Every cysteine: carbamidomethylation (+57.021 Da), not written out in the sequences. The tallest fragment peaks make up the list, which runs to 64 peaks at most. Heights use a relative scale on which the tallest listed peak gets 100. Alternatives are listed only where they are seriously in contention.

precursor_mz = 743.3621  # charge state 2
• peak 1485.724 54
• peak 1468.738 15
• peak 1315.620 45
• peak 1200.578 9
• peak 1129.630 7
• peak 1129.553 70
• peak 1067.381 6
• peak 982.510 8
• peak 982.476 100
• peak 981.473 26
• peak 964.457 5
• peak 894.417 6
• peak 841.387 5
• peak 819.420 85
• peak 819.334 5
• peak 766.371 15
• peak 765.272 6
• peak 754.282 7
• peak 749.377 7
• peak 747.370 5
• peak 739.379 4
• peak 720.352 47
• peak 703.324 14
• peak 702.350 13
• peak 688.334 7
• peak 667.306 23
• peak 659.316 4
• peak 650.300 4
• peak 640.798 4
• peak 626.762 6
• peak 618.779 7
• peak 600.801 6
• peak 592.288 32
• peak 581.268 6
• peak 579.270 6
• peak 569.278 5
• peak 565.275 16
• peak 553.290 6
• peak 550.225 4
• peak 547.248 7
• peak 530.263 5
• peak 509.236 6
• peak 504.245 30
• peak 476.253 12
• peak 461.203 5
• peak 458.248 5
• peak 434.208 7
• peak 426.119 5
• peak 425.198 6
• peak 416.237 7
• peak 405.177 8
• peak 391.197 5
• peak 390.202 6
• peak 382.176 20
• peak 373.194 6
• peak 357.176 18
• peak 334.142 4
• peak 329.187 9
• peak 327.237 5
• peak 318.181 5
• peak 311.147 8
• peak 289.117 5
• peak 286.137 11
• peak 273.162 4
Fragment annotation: 390.202 = y4 | 592.288 = y6 | 720.352 = y7 | 819.420 = y8 | 982.476 = y9 | 1129.553 = y10 | 565.275 = y10 2+ | 1200.578 = y11 | 600.801 = y11 2+ | 1315.620 = y12 | 286.137 = b3 | 357.176 = b4 | 504.245 = b5 | 667.306 = b6 | 766.371 = b7 | 702.350 = y7-H2O | 703.324 = y7-NH3 | 964.457 = y9-H2O | 1485.724 = p | 382.176 = int AFY | 391.197 = int YVQ
Ranked matches:
#1 AVDAFYVQTTEGGK (99%)
Mods: none
Theoretical neutral mass: 1484.7147 Da
Intensity explained: 68%
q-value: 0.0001
From protein: Bifunctional uridylyltransferase/uridylyl-removing enzyme (glnD, B8GWX0)
Protein's organism: Caulobacter vibrioides
Precursor neutral mass: 1484.710 Da
Residues whose order the peaks leave open: A1-V2, E11-K14

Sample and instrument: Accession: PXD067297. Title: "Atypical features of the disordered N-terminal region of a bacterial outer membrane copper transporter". Sampled organism(s): Caulobacter vibrioides NA1000. Recorded for this sample: strain: NA1000; medium: PYE. The peptides result from digestion with trypsin. What were the spectra measured on? timsTOF Pro.